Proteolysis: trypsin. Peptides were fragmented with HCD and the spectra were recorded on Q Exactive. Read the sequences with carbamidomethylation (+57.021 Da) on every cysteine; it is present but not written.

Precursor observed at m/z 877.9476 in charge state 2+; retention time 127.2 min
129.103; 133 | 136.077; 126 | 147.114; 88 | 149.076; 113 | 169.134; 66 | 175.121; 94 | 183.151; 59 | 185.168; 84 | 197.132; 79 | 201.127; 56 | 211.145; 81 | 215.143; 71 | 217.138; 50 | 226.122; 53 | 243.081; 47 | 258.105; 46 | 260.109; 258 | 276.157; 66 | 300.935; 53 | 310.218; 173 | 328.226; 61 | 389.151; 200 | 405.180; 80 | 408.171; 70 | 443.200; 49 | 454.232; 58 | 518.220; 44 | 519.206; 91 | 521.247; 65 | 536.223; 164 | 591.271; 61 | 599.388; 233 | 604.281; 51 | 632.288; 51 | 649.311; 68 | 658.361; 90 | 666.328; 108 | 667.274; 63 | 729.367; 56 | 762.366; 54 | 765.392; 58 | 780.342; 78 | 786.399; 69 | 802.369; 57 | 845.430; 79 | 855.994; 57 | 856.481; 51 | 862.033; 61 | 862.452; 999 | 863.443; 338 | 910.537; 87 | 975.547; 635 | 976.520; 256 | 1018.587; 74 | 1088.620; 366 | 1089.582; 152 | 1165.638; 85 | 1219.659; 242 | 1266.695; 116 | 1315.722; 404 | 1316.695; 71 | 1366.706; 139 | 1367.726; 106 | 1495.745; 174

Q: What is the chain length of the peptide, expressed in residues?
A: 15 residues long.

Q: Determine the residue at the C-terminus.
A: Arginine, symbol R.

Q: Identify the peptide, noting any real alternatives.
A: MQEFMILPVGAESFR
Chance of being right: 99%

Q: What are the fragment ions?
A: {"175.121": "y1+", "666.328": "y6+", "765.392": "y7+", "862.452": "y8+", "975.547": "y9+", "1088.620": "y10+", "1219.659": "y11+", "1366.706": "y12+", "1495.745": "y13+", "260.109": "b2+", "389.151": "b3+", "536.223": "b4+", "667.274": "b5+", "780.342": "b6+", "521.247": "y4-NH3+", "649.311": "y6-NH3+", "845.430": "y8-NH3+", "243.081": "b2-NH3+", "518.220": "b4-H2O+", "310.218": "LPV internal", "405.180": "QEF internal", "454.232": "PVGAE internal"}